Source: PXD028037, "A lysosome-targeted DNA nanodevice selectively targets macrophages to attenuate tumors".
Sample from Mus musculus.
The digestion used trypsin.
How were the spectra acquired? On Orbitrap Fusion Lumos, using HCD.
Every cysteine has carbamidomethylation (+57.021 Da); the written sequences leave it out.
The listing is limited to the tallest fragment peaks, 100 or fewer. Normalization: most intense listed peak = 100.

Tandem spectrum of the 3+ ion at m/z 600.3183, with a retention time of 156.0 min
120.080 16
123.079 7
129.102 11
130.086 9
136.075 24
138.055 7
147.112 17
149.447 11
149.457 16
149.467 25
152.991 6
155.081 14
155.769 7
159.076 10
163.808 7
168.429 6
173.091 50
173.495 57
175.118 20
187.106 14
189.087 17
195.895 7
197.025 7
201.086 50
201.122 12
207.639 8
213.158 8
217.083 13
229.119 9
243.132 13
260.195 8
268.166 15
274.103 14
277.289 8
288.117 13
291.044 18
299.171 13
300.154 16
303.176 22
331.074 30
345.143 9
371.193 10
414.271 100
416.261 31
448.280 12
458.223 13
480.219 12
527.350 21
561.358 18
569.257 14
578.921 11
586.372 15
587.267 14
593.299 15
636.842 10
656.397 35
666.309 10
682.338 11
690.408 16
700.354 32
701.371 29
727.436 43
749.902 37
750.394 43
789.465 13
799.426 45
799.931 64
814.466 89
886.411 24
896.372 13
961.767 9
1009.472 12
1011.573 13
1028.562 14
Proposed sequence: SEGALELADVSAELPGLK
Est. probability: 99%
Could also be: none
Mods: none | Formula: C78H131N19O29 | Monoisotopic mass: 1797.9360 Da | Error: -1.6 ppm | Bond coverage: 15 of 17 | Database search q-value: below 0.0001 | Protein match: RNA cytosine C(5)-methyltransferase NSUN2 (Nsun2, Q1HFZ0) | Protein positions: 339-356
Ion assignments:
  129.102 y1-H2O
  130.086 y1-NH3
  147.112 y1
  189.087 a2
  207.639 y4++
  217.083 b2
  260.195 y2
  268.166 int LPG
  274.103 b3
  288.117 int SAE
  300.154 int LAD
  345.143 b4
  371.193 int EGAL
  414.271 y4
  458.223 b5
  527.350 y5
  569.257 b6-H2O
  587.267 b6
  656.397 y6
  682.338 b7-H2O
  700.354 b7
  727.436 y7
  814.466 y8
  886.411 b9
  1028.562 y10